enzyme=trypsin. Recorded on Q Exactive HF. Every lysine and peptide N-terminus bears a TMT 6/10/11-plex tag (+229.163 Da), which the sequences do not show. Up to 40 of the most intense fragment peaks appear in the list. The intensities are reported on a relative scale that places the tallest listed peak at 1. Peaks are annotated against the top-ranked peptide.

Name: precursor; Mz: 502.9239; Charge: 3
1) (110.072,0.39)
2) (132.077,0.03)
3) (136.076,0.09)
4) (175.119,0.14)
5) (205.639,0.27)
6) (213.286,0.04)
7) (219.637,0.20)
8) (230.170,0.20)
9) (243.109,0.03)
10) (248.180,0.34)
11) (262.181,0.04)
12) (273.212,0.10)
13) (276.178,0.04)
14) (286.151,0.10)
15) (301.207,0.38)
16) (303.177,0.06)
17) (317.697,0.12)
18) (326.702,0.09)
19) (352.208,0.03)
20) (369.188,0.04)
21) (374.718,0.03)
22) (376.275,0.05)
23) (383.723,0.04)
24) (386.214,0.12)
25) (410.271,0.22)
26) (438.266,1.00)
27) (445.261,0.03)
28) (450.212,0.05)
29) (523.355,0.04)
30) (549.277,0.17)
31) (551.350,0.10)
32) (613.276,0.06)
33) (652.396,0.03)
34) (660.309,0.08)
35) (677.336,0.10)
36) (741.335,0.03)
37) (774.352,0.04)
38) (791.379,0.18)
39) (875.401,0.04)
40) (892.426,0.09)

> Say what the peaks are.
y1 +R: 175.119
y2 +Q: 303.177
y3 +M(ox): 450.212
y4 +Y: 613.276
y5 +Q: 741.335
b1 +A: 301.207
b2 +H: 438.266
b2^2+: 219.637
b3 +L: 551.350
b3^2+: 276.178
b4 +T: 652.396
b4^2+: 326.702
b5^2+ +N: 383.723
y2-NH3: 286.151
y3-CH4SO: 386.214
y4-CH4SO: 549.277
y5-CH4SO: 677.336
y6-CH4SO: 791.379
y7-CH4SO: 892.426
b4-H2O^2+: 317.697
b5-H2O^2+: 374.718
a1: 273.212
a2: 410.271
a3: 523.355
internal-NQ: 243.109
H immonium: 110.072
Y immonium: 136.076
cleaved tag: 230.170

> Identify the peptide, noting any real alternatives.
AHLTNQYM(ox)QR
Probability: 0.99

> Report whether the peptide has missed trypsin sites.
Zero missed sites.

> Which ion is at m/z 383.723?
Identity of m/z 383.723: b5^2+ - the first 5 residues (AHLTN), charge 2+.

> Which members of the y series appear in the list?
y1, y2, y3, y4 and y5.

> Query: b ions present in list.
b1, b2, b3, b4 and b5.